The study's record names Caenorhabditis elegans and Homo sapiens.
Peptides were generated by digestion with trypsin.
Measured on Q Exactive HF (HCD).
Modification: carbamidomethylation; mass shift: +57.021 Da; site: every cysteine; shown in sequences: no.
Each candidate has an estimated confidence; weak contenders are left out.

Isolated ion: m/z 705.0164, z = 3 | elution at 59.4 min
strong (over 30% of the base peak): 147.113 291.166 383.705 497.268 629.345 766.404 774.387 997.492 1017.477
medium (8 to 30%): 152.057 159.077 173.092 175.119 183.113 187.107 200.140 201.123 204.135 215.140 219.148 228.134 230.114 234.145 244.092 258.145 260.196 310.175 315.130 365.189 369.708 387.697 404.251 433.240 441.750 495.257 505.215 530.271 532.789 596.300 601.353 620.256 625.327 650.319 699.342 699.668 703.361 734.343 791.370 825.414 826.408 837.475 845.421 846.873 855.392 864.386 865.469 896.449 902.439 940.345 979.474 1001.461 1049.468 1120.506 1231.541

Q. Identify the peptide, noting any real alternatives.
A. FVRDANAAGDVTATQTNAYK
Reliability: 0.99

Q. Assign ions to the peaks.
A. 147.113: y1 | 219.148: a2 | 244.092: internal AGD | 310.175: y2 | 315.130: internal AAGD | 387.697: b7++ | 495.257: y4 | 596.300: y5 | 699.342: precursor-NH3+++ | 703.361: b6 | 774.387: b7 | 825.414: y7 | 845.421: b8 | 896.449: y8 | 902.439: b9 | 979.474: y9-H2O | 997.492: y9 | 1017.477: b10

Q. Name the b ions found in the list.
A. b6, b7, b8, b9 and b10.

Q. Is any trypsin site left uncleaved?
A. 1, after R3.